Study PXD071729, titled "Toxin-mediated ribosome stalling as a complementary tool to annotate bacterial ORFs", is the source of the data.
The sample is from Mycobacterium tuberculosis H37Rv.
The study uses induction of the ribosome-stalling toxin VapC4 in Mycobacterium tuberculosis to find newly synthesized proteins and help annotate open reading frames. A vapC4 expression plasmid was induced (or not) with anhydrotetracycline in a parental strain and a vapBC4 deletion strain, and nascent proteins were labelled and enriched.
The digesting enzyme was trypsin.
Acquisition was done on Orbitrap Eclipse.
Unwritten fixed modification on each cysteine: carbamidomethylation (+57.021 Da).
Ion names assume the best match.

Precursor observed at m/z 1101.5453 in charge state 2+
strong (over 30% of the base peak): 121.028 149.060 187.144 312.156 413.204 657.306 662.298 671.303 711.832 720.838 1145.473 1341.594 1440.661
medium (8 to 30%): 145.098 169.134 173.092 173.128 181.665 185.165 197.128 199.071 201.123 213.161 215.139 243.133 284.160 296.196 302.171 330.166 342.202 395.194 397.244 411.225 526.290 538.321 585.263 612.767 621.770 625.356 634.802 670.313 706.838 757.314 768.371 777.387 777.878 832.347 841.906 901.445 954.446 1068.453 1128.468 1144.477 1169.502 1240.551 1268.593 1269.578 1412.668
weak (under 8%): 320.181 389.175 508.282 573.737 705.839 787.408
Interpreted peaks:
320.181	y(3) +TIS
173.092	b(2) +TA
832.347	b(8)
1145.473	b(11) +PTD
621.770	b(12)++ +P
1341.594	b(13) +V
671.303	b(13)++
1440.661	b(14) +V
720.838	b(14)++
777.387	b(15)++ +I
841.906	b(16)++ +E
201.123	y(2)-H2O
302.171	y(3)-H2O
612.767	b(12)-H2O++
662.298	b(13)-H2O++
711.832	b(14)-H2O++
768.371	b(15)-H2O++
145.098	a(2)
1412.668	a(14)
169.134	PV-CO internal
185.165	VI-CO internal
187.144	IT-CO internal
197.128	PV internal
213.161	VI internal
215.139	IT internal
243.133	IE internal
296.196	PVV internal
312.156	DPV internal
330.166	IES internal
342.202	VIE internal
411.225	DPVV internal
413.204	TDPV internal
625.356	PVVIES internal
Possible peptides: {"TATDGN(deam)DRPTDPVVIESITIS": "fairly high, 85%"}
PTMs: deamidation on N6
Elemental formula: C92H152N24O38
Calculated monoisotopic mass: 2201.0699 Da
Precursor error: +2.8 ppm
Bonds covered: 9 of 20
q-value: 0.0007
From protein: Peptidyl-prolyl cis-trans isomerase A (ppiA, P9WHW3)
Stretches of unproven order: T1-A2, T3-R8, P9-D11, S17-I18, T19-S21